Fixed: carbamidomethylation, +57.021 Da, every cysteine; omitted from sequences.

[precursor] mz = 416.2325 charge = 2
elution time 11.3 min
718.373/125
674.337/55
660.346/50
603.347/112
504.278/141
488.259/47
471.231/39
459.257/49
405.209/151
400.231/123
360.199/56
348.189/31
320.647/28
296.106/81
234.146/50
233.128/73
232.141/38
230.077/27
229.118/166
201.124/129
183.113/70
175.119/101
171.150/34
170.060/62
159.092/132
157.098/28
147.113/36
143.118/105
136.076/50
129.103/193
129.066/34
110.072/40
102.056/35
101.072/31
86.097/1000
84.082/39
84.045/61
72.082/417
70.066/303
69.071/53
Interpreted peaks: 147.113 y(1) +K, 234.146 y(2) +S, 348.189 y(3) +N, 405.209 y(4) +G, 504.278 y(5) +V, 603.347 y(6) +V, 718.373 y(7) +D, 229.118 b(2) +ID, 129.103 y(1)-H2O, 201.124 a(2), 157.098 int(VG), 72.082 Imm-V, 84.082 Imm-K-NH3, 86.097 Imm-L/I
Matches: {"IDVVGNSK": "99%"}
PTMs: none | Monoisotopic mass: 830.4498 Da | Mass error: +0.8 ppm | Cleavages seen: 7 of 7 | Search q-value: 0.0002 | Protein: Outer membrane protein assembly factor BamA (MXAN_4728, Q1D383) | Position in protein: 331-338 | Residues whose order the peaks leave open: none

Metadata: The sample material stems from Myxococcus xanthus DK 1622. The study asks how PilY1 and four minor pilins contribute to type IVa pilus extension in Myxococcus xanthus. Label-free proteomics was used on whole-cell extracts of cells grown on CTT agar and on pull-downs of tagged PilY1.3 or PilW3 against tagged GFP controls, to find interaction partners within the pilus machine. Sample details: strain: DK1622 derivative. The peptides result from digestion with trypsin. MS instrument: Q Exactive.